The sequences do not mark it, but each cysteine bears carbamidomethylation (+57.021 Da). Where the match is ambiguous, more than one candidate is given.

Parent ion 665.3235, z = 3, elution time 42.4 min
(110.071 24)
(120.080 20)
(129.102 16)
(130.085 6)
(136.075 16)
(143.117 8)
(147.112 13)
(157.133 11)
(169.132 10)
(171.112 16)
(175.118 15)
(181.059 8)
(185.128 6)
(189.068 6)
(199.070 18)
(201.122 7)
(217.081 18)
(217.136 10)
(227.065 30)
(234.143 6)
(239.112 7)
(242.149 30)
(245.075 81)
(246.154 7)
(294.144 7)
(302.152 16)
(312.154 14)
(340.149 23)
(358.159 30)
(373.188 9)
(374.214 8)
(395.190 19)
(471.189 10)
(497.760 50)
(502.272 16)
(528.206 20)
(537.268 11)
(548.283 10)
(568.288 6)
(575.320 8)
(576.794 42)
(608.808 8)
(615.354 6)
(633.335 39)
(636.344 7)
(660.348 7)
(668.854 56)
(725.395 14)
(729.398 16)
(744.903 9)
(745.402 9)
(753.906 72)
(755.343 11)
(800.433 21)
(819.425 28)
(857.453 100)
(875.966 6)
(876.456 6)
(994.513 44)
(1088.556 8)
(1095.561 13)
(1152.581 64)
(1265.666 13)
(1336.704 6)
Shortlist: no reliable match

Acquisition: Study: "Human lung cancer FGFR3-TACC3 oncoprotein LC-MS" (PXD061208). Organism: Homo sapiens. Recorded for this sample: strain: A549; material: cell lysate immunoprecipitate; genotype: FGFR3 overexpression; extract: anti-FLAG immunoprecipitation. Enzymatic digestion was performed using trypsin. Mass spectrometer Orbitrap Exploris 480, fragmentation HCD.